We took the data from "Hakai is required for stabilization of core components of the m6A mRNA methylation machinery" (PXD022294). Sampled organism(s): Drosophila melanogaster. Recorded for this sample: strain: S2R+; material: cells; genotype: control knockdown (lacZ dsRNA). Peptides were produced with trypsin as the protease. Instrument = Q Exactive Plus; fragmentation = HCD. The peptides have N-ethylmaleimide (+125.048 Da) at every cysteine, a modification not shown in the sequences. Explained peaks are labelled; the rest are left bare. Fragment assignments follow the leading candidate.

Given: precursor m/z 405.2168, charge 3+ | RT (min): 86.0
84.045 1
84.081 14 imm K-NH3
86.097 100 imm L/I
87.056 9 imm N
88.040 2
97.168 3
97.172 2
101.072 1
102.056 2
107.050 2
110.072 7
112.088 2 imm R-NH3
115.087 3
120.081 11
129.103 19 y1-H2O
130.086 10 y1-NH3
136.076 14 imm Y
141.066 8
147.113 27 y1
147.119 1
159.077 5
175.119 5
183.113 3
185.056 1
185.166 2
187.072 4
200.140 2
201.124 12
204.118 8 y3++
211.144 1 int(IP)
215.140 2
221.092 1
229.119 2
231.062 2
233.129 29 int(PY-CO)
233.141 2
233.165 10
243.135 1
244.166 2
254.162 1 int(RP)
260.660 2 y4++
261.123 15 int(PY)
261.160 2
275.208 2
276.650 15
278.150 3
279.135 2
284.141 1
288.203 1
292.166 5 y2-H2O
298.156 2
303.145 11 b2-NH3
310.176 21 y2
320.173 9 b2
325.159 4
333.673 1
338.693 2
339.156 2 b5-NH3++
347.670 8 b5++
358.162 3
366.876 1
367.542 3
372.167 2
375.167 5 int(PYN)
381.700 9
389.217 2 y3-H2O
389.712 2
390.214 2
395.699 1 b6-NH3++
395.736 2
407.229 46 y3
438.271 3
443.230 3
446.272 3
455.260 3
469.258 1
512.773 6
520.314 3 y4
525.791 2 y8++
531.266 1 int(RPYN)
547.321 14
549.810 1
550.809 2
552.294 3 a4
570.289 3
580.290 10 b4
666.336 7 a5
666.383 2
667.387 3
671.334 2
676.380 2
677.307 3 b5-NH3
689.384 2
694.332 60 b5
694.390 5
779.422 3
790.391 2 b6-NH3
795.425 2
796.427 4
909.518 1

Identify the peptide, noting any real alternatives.
YRPYNIPYK 0.99

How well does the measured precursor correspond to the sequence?
The expected m/z is 405.2170, making the error -0.5 ppm.

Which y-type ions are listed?
y1, y2, y3, y4 and y8.

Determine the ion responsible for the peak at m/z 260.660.
The peak at m/z 260.660 comes from y4++, that is, the last 4 residues (IPYK), charge 2+.

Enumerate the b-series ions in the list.
b2, b4 and b5.